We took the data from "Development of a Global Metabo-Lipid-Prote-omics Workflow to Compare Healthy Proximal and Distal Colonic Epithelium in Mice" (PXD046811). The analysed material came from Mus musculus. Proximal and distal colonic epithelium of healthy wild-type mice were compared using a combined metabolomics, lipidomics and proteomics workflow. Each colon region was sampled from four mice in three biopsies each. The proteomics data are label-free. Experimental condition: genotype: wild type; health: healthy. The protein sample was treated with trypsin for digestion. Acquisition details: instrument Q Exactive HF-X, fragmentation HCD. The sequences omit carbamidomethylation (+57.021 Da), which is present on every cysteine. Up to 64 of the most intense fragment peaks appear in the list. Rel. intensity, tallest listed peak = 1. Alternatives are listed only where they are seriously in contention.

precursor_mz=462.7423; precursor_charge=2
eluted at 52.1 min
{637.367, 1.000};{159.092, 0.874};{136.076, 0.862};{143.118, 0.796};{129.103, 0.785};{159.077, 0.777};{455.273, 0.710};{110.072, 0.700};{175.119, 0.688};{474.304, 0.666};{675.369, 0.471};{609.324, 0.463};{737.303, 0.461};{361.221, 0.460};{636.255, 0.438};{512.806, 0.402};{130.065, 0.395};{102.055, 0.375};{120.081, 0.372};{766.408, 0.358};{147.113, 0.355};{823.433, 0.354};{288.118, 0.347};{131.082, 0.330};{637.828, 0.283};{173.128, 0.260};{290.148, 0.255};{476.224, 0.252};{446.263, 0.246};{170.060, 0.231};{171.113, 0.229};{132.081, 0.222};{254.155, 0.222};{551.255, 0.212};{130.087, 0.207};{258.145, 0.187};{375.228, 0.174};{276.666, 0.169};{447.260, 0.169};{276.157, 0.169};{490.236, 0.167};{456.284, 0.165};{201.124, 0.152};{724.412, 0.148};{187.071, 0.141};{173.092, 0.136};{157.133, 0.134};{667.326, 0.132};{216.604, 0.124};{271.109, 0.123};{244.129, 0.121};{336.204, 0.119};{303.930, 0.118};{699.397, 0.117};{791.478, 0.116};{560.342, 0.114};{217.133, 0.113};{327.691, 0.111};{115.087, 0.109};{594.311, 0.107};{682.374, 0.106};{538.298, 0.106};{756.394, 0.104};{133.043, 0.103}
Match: TGEYVTVR
Confidence: 0.99
Modifications: none
Matched intensity: 29%
Protein match: STE20-related kinase adapter protein alpha (Strada, Q3UUJ4)
Protein's organism: Mus musculus
Cleavage: one end was not made by the enzyme
Interpreted peaks: y5+ (637.367); Imm-Y (136.076); b2+ (159.077); y1+ (175.119); y4+ (474.304); Imm-E (102.055); y6+ (766.408); y7+ (823.433); b3+ (288.118); a2+ (131.082)